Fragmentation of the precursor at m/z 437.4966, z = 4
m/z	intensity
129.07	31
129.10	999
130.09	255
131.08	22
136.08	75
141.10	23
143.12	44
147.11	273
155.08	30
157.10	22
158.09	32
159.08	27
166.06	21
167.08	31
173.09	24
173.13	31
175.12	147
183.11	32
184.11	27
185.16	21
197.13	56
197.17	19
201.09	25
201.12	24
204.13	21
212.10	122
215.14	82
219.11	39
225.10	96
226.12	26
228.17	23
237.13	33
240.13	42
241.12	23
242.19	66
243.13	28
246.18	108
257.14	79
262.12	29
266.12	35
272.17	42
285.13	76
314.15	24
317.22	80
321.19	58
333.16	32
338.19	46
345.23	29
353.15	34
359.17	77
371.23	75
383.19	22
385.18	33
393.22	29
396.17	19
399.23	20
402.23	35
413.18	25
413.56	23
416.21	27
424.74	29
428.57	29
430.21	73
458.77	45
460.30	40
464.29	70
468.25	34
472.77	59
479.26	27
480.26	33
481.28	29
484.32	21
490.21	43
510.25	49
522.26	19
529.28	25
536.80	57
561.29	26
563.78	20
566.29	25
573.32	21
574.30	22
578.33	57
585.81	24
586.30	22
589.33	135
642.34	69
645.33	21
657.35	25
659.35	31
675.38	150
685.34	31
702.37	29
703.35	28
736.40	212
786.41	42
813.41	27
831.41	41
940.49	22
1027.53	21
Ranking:
  LKEIVHSHQPNFAVK: 99%
Explained intensity: 50%
Bonds covered: 12 of 14
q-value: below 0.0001
Measured neutral mass: 1745.957 Da
Identified fragments: [(129.10, "y1-H2O+"), (130.09, "y1-NH3+"), (147.11, "y1+"), (228.17, "y2-H2O+"), (242.19, "b2+"), (246.18, "y2+"), (317.22, "y3+"), (333.16, "int NFA"), (338.19, "y6++"), (353.15, "int SHQ"), (359.17, "int PNF"), (371.23, "b3+"), (402.23, "y7++"), (428.57, "b11+++"), (430.21, "int PNFA"), (464.29, "y4+"), (472.77, "b8++"), (479.26, "int EIVH"), (484.32, "b4+"), (490.21, "int HSHQ"), (536.80, "b9++"), (578.33, "y5+"), (642.34, "b11++"), (675.38, "y6+"), (786.41, "y7-NH3+"), (940.49, "y8+"), (1027.53, "y9+")]

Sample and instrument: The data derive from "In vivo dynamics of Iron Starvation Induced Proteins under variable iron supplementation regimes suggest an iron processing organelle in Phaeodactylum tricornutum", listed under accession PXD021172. Species: Phaeodactylum tricornutum. Digestion of the proteins employed trypsin. The spectra were recorded on Q Exactive Plus.